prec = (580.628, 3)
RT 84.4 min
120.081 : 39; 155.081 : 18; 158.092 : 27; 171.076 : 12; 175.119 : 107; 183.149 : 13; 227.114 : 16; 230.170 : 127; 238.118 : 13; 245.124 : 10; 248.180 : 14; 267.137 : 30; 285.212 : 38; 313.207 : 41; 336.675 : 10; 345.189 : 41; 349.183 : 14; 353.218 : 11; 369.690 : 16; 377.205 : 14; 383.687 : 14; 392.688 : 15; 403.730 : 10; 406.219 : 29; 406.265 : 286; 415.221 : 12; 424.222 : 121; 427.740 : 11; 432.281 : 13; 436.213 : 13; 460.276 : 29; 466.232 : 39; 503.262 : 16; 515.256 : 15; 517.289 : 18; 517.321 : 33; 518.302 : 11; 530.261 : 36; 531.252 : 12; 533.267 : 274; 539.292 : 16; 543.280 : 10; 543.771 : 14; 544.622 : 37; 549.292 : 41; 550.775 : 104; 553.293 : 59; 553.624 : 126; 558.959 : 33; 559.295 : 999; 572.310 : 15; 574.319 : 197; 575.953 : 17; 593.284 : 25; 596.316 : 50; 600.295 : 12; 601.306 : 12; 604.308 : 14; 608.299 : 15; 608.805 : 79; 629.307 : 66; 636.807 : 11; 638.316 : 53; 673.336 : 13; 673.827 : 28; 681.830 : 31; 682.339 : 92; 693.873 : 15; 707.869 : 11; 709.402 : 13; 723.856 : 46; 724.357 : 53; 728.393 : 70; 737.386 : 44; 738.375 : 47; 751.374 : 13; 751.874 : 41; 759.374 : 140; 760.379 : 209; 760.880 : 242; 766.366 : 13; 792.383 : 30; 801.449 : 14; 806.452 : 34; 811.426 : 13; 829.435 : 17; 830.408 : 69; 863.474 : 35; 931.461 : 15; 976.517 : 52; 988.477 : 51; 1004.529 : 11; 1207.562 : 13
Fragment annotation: 175.119 [y1 +R]; 349.183 [y3 +SS]; 436.213 [y4 +S]; 533.267 [y5 +P]; 267.137 [y5^2]; 345.189 [y6^2 +R]; 424.222 [y8^2 +AS]; 503.262 [y10^2 +GT]; 608.805 [y13^2 +GGP]; 682.339 [y14^2 +F]; 377.205 [b1 +(+229.16)-M(+15.99)]; 638.316 [b4 +FGG]; 792.383 [b6 +PG]; 604.308 [b10^2]; 158.092 [y1-NH3]; 245.124 [y2-NH3]; 515.256 [y5-H2O]; 336.675 [y6-NH3^2]; 759.374 [y7-NH3]; 830.408 [y8-NH3]; 415.221 [y8-H2O^2]; 931.461 [y9-NH3]; 466.232 [y9-NH3^2]; 988.477 [y10-NH3]; 600.295 [y13-NH3^2]; 673.336 [y14-H2O^2]; 673.827 [y14-NH3^2]; 460.276 [b2-CH4SO]; 574.319 [b4-CH4SO]; 728.393 [b6-CH4SO]; 829.435 [b7-CH4SO]; 559.295 [precursor-CH4SO^3]; 120.081 [immonium F]; 230.170 [intact tag]
Sequence: (+229.16)-M(+15.99)FGGPGTASRPSSSR
ID confidence: 99%
Mods: a TMT 6/10/11-plex tag on the N-terminus and oxidation on M1
Chemical formula: C69[13C]4H119N22[15N]O24S
Theoretical neutral mass: 1738.8624 Da
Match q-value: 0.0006
Protein's organism: Homo sapiens
Observed mass: 1738.862 Da
Order taken from the database: A8-S9

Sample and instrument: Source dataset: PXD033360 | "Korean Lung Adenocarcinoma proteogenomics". This one is from Homo sapiens. Sample details: material: lung tissue; clinical group: never-smoker lung adenocarcinoma without EGFR or ALK alteration; extract: tryptic peptides, high-pH reversed-phase fraction, global proteome; fraction: 22. Digestion protease: trypsin. MS2 spectra: HCD, acquired on Q Exactive.